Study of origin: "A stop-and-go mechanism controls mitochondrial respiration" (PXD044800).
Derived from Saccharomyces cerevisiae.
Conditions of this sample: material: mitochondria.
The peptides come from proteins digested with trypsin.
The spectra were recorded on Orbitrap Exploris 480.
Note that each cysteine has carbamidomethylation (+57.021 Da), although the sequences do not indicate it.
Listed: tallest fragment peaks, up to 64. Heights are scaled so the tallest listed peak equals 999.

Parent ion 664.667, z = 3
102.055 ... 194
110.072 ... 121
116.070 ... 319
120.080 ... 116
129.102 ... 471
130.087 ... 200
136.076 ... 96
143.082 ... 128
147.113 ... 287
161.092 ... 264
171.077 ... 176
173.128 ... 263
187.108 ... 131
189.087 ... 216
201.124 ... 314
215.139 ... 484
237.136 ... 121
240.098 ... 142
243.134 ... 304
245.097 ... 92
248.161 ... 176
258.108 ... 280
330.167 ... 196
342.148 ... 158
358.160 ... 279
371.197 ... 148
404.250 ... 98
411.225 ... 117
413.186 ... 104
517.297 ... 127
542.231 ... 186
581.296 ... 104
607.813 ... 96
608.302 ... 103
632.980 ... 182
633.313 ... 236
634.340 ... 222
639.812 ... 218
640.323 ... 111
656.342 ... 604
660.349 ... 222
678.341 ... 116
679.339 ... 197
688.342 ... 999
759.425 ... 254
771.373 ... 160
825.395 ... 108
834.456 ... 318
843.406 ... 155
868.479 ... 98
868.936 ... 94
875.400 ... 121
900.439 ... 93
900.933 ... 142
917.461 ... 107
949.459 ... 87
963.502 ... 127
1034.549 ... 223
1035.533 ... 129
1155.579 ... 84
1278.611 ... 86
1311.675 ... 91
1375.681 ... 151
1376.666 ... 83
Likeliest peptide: STSIEVPPM[Oxidation]AESLTEGSLK
Confidence in the match: 0.99
Modified residues: oxidation on M9; Matched intensity: 48%; Cleavages seen: 8 of 18; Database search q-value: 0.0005; Observed mass: 1990.979 Da; Residues the ladder does not order: S1-T2, S3-V6, P8-A10, S12-L13, T14-E15, G16-L18
Fragment annotation:
102.06	imm. E
129.10	y1-H2O
130.09	y1-NH3
147.11	y1
161.09	a2
171.08	b2-H2O
189.09	b2
258.11	b3-H2O
330.17	int. SIE
342.15	int. PPM[Oxidation]
371.20	b4-H2O
404.25	y4
413.19	int. PPM[Oxidation]A
542.23	int. PPM[Oxidation]AE
607.81	y12-CH4SO 2+
634.34	y6
639.81	y12 2+
656.34	y13-CH4SO 2+
679.34	y13-H2O 2+
688.34	y13 2+
834.46	y8
963.50	y9
1311.68	y13-CH4SO
1375.68	y13